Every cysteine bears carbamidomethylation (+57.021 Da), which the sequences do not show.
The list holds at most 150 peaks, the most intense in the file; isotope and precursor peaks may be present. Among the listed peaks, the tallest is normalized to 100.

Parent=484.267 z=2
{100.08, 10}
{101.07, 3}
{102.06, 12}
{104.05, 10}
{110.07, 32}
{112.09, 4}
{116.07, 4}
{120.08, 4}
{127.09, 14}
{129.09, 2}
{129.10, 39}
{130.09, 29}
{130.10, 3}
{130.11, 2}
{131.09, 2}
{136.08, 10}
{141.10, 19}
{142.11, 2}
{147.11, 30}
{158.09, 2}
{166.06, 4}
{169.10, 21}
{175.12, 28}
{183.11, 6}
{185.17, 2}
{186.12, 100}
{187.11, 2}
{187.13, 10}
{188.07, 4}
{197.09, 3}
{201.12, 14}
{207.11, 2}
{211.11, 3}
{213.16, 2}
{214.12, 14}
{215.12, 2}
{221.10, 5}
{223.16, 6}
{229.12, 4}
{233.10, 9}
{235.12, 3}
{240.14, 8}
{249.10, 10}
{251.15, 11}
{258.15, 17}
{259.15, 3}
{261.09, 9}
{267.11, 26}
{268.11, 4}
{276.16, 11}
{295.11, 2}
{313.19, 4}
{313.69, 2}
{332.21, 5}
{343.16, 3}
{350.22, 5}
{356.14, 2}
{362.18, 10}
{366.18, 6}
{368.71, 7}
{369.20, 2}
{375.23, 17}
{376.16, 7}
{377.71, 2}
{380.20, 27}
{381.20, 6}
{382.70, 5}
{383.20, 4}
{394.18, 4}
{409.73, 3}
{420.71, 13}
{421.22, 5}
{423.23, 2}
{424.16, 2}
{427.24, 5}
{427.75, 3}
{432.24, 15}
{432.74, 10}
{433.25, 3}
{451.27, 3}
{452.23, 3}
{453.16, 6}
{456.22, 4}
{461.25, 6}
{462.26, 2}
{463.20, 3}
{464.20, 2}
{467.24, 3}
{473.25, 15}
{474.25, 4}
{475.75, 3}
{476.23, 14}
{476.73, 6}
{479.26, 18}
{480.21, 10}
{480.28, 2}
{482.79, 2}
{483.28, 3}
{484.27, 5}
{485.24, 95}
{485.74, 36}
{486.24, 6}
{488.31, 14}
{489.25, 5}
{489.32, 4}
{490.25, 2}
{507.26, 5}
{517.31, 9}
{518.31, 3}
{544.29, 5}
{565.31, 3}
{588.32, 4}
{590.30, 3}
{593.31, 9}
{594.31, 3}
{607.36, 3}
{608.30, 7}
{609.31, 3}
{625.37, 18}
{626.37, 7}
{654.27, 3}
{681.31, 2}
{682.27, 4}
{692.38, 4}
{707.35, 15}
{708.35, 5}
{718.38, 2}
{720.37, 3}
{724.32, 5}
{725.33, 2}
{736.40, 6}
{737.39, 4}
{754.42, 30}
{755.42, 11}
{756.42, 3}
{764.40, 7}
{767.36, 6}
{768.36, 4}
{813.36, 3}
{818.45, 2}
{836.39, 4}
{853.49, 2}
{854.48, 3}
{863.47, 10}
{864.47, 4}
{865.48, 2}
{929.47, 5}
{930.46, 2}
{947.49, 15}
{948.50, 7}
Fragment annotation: y1 +K = 147.11, y2 +E = 276.16, y3 +V = 375.23, y4 +L = 488.31, y5 +H = 625.37, y5^2 = 313.19, y6 +E = 754.42, y6^2 = 377.71, y7 +V = 853.49, y7^2 = 427.24, b2 +NV = 214.12, b3 +E = 343.16, b5 +HL = 593.31, b6 +V = 692.38, y1-H2O = 129.10, y1-NH3 = 130.09, y2-H2O = 258.15, y5-H2O = 607.36, y6-H2O = 736.40, y6-NH3 = 737.39, y6-H2O^2 = 368.71, b2-NH3 = 197.09, b4-NH3 = 463.20, a2 = 186.12, a5 = 565.31, precursor-NH3^2 = 475.75, precursor^2 = 484.27, internal HLV = 350.22, internal EHL-H2O = 362.18, internal VEH = 366.18, internal EHL = 380.20, internal VEHL = 479.26, imm(E) = 102.06, imm(H) = 110.07, y1-H2O iso1 = 130.11, y1-NH3 iso1 = 131.09, a2 iso1 = 187.13, b2 iso1 = 215.12, y2-H2O iso1 = 259.15, y5^2 iso1 = 313.69, internal EHL iso1 = 381.20, y7^2 iso1 = 427.75, b4-NH3 iso1 = 464.20, y4 iso1 = 489.32, b5 iso1 = 594.31, y5 iso1 = 626.37, y6 iso1 = 755.42, y6 iso2 = 756.42
Peptide call: NVEHLVEK, probability 99%
Elemental formula: C42H70N12O14 | Calculated mass: 966.5134 Da | Intensity explained: 43% | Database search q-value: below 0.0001 | Taxon: Candida albicans | Neutral mass: 966.519 Da
Looks chimeric with: MEYAPSNR, 2+, precursor 484.22. Ions: y1 = 175.12, b2 = 261.09, b3 = 424.16, y4 = 473.25, y5 = 544.29, y6 = 707.35, y7 = 836.39

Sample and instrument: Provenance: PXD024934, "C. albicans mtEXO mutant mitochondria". Organism of origin: Candida albicans. The sample: material: isolated mitochondria; extract: FASP trypsin digest. Cleavage enzyme: trypsin. MS/MS on LTQ Orbitrap Elite, fragmentation by HCD.